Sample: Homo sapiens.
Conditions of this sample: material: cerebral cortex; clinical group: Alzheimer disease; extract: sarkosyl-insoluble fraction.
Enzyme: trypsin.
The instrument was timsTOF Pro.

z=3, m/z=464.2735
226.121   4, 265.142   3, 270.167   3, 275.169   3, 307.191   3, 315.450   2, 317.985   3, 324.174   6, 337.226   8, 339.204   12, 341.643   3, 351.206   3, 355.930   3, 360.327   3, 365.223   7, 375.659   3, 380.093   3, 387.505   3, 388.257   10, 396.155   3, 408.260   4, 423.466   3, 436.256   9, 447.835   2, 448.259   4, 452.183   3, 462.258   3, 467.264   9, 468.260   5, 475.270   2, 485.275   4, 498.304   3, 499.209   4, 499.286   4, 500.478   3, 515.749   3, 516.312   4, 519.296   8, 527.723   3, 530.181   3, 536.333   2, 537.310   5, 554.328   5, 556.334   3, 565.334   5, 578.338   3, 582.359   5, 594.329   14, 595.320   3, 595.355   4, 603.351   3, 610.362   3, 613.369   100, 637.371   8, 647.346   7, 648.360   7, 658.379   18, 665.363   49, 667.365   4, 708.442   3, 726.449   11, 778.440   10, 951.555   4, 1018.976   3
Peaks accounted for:
y2: 275.169
y3: 388.257
y4: 516.312
y5: 613.369
y5²⁺: 307.191
y6: 726.449
b5: 436.256
b6: 537.310
b7: 665.363
b8: 778.440
y4-H2O: 498.304
y4-NH3: 499.286
y10-H2O²⁺: 554.328
y11-NH3²⁺: 603.351
b6-H2O: 519.296
b7-H2O: 647.346
a5: 408.260
a7: 637.371
internal-PQ: 226.121
internal-QIP: 339.204
internal-QIPQ: 467.264
internal-PPGLTQ: 594.329
Best match: APPGLTQIPQIQK 0.99
PTMs: none; Chemical formula: C63H107N17O18; Cleavages seen: 7 of 12; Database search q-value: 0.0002; Neutral mass: 1389.799 Da; Stretches of unproven order: A1-L5, Q12-K13